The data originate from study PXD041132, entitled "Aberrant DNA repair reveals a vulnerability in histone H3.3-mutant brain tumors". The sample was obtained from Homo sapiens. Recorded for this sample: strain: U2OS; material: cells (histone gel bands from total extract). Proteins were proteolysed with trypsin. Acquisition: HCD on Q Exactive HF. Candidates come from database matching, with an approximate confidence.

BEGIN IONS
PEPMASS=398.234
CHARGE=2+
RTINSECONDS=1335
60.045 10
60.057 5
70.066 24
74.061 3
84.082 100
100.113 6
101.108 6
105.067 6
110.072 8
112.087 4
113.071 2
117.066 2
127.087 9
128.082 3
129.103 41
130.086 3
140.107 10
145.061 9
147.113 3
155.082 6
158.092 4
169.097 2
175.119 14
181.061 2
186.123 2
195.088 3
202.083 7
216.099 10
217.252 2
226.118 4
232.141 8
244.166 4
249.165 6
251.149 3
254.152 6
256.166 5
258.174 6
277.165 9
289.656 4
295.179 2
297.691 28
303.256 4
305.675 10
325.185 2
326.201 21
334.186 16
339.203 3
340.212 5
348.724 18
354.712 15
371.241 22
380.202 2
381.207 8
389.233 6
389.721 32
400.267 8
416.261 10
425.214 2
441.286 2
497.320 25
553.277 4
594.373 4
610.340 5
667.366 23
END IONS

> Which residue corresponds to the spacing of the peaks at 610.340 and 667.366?
For a gap of 57.026, the match is glycine (G), with residue mass 57.021.

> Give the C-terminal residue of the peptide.
R (arginine).

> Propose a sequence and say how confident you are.
1. KGGHK(+56.03)GR, 0.90

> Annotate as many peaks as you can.
84.082: immonium K-NH3 | 101.108: a1+ | 110.072: immonium H | 112.087: immonium R-NH3 | 158.092: y1-NH3+ | 169.097: b2-NH3+ | 175.119: y1+ | 186.123: b2+ | 226.118: b3-NH3+ | 232.141: y2+ | 277.165: y4++ | 305.675: y5++ | 334.186: y6++ | 380.202: b4+ | 389.233: precursor-H2O++ | 389.721: precursor-NH3++ | 416.261: y3+ | 610.340: y5+ | 667.366: y6+

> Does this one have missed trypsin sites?
After K1; 1 in total.